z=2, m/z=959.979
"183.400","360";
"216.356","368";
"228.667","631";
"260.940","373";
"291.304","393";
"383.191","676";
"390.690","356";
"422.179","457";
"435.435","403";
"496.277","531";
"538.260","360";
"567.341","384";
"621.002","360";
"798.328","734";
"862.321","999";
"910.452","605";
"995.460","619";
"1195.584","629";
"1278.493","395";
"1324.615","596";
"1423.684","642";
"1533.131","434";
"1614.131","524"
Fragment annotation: y9 (995.46); y11 (1195.58); y12 (1324.62); y13 (1423.68); y17^2+ (910.45); b4 (383.19); b5 (496.28)
First choice: VPGEIVESLSSSEESITR
Certainty: 90%
Also possible: none close
Modified residues: none | Theoretical neutral mass: 1917.9531 Da | Intensity explained: 36% | Cleavages seen: 6 of 17 | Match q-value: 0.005

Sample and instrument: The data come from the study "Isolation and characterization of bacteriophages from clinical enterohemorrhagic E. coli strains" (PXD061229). Eight temperate bacteriophages isolated from clinical enterohemorrhagic E. coli isolates were characterized by genome sequencing, electron microscopy and receptor identification. Proteomics of CsCl-purified phage particles confirmed which predicted phage proteins are present in the virions. Each run is one purified phage. Proteins were digested with trypsin. Fragmentation by HCD; spectra measured on Orbitrap Fusion Lumos.